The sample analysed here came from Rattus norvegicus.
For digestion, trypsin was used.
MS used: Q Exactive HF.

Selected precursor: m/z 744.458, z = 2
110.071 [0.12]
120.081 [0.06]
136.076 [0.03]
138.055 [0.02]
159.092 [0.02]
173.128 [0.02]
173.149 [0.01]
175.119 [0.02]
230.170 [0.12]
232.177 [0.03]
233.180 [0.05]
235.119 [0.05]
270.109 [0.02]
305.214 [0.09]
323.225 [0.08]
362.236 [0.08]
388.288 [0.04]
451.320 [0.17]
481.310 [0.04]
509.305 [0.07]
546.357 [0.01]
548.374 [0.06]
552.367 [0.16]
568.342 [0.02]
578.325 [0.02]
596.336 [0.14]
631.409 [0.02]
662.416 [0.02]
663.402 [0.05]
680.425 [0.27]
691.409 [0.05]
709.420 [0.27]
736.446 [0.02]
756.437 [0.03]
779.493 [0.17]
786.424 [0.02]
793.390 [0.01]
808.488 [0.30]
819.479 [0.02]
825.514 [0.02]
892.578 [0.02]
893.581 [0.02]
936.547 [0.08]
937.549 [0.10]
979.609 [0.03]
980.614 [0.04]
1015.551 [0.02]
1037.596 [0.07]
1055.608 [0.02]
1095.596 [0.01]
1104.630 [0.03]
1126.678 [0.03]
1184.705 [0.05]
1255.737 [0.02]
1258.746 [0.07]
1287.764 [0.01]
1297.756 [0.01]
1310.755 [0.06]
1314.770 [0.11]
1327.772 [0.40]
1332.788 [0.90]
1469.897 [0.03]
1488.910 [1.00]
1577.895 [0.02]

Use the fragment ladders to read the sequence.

Since the precursor at m/z 744.458 has charge 2+, its neutral mass is 1486.901 Da.

y ladder, read from the C-terminal end, beginning with water plus a proton (19.018):
y1 451.320: +432.302 = K(+304.21)
y2 552.367: +101.047 = T
y3 680.425: +128.058 = Q
y4 779.493: +99.068 = V
y5 892.578: +113.085 = L/I
y6 979.609: +87.031 = S
y7 1126.678: +147.069 = F
Gap from the last y ion to MH+: 361.23 = G with the terminal +304.21

We read the b series from the N-terminus, starting from a proton (1.007):
b1 362.236: +361.229 = G with the terminal +304.21
b2 509.305: +147.069 = F
b3 596.336: +87.031 = S
b4 709.420: +113.084 = L/I
b5 808.488: +99.068 = V
b6 936.547: +128.059 = Q
b7 1037.596: +101.049 = T
Last b -> MH+ - H2O (whole peptide): 432.30 = K(+304.21)

matched_peptide = [TMTpro]-GFSLVQTK[TMTpro]; calculated_mass = 1486.900 Da. The ladders do not distinguish L from I.

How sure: 0.99
Marked peaks: imm(F) 120.081; tag ion 305.214; b1 362.236; y1 451.320; a2 481.310; b2 509.305; y2 552.367; a3 568.342; b3-H2O 578.325; b3 596.336; y3-H2O 662.416; y3-NH3 663.402; y3 680.425; b4-H2O 691.409; b4 709.420; y4 779.493; b5 808.488; y5 892.578; b6 936.547; y6 979.609; b7 1037.596; y7 1126.678